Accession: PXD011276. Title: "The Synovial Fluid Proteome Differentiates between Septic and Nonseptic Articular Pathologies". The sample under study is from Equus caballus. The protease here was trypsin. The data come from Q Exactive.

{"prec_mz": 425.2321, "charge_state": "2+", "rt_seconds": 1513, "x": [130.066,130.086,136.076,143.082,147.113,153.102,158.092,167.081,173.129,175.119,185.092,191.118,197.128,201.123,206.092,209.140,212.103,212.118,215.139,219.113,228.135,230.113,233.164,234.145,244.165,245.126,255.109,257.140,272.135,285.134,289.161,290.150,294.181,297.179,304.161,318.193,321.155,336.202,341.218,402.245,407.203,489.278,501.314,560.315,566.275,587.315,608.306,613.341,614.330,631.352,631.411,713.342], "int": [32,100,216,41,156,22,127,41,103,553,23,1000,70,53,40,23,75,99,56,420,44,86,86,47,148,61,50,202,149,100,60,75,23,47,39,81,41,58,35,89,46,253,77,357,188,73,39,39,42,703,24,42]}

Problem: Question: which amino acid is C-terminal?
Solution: Arginine, written R.

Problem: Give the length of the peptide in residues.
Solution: Residues: 8.

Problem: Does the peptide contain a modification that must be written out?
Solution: Negative.

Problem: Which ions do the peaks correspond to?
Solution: y1 +R at 175.12, y2 +N at 289.16, y3 +I at 402.25, y4 +S at 489.28, y5 +A at 560.32, y6 +A at 631.35, b2 +AF at 219.11, b3 +A at 290.15, y1-NH3 at 158.09, y6-H2O at 613.34, y6-NH3 at 614.33, a2 at 191.12, AA internal at 143.08, SI-CO internal at 173.13, SI internal at 201.12, AAS-H2O internal at 212.10, IN internal at 228.14, AAS internal at 230.11

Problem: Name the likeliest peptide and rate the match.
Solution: AFAASINR (very high)